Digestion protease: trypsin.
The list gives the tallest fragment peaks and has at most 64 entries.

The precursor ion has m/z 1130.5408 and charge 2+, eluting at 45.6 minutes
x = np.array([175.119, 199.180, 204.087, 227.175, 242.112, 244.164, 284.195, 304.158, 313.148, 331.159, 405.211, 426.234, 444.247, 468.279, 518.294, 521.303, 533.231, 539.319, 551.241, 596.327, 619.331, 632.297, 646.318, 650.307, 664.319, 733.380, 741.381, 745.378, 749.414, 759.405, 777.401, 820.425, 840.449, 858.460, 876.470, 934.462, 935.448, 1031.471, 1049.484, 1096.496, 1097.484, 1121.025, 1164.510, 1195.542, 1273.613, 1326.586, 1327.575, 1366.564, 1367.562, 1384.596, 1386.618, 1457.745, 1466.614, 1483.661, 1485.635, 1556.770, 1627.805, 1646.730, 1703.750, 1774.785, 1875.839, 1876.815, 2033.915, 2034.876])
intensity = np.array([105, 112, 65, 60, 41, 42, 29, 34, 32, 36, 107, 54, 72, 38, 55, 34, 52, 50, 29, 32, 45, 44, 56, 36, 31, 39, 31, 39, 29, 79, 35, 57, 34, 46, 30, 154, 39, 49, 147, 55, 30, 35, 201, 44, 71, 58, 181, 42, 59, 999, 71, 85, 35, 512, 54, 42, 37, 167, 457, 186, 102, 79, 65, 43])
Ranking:
1. LIGTTAGYVGYDDNSNTLTER: 99%
Calculated monoisotopic mass: 2259.0655 Da | Matched intensity: 75% | Cleavages seen: 19 of 20 | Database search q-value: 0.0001 | Residues whose order the peaks leave open: none
Ion assignments: 175.119 [y1+]; 199.180 [a2+]; 227.175 [b2+]; 284.195 [b3+]; 304.158 [y2+]; 331.159 [internal GTTA]; 405.211 [y3+]; 468.279 [b5-H2O+]; 518.294 [y4+]; 539.319 [b6-H2O+]; 619.331 [y5+]; 733.380 [y6+]; 749.414 [a8+]; 759.405 [b8-H2O+]; 777.401 [b8+]; 820.425 [y7+]; 858.460 [b9-H2O+]; 876.470 [b9+]; 934.462 [y8+]; 1031.471 [y9-H2O+]; 1049.484 [y9+]; 1164.510 [y10+]; 1327.575 [y11+]; 1366.564 [y12-H2O+]; 1367.562 [y12-NH3+]; 1384.596 [y12+]; 1466.614 [y13-NH3+]; 1483.661 [y13+]; 1646.730 [y14+]; 1703.750 [y15+]; 1774.785 [y16+]; 1875.839 [y17+]; 2033.915 [y19+]